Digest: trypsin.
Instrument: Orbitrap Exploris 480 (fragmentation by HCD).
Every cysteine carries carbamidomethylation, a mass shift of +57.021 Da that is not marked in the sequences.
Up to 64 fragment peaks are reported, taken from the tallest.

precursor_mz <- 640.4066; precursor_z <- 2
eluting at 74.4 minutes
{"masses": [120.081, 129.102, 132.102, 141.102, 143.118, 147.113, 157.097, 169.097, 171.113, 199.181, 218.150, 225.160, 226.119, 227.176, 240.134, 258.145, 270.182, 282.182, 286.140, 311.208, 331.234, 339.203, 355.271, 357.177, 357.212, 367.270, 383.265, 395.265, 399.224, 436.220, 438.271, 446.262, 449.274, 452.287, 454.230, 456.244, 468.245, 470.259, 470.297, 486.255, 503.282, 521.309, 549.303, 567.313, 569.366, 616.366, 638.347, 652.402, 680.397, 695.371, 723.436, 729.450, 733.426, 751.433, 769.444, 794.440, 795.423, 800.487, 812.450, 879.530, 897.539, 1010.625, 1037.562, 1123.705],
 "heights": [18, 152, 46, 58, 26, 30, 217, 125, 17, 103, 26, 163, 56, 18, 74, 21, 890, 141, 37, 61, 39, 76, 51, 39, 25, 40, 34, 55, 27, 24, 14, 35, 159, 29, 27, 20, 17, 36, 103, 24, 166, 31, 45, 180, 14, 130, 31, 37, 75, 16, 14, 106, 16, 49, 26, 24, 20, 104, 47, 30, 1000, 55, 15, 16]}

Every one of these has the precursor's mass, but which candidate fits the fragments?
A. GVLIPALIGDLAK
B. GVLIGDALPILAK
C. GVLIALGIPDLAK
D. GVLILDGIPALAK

Option A. Ion types: b and y; matched: 15 for A, 10 for B, 12 for C and 10 for D.

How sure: 0.90
Labelled peaks:
ion	m/z
y1	147.11
y2	218.15
y3	331.23
y4	446.26
y5	503.28
y6	616.37
y7	729.45
y8	800.49
y9	897.54
y9^2+	449.27
y10	1010.63
y11	1123.71
b2	157.10
b3	270.18
b4	383.27
y5-17	486.26
y9-18	879.53
a2	129.10
a4	355.27
internal PA-28	141.10
internal IG-28	143.12
internal PA	169.10
internal IG	171.11
internal LI-28	199.18
internal LI	227.18
internal IPA	282.18
internal IGD	286.14
internal GDLA	357.18
internal LIPA	395.27
internal LIGD	399.22
internal PALIG	452.29
internal PALIGD	567.31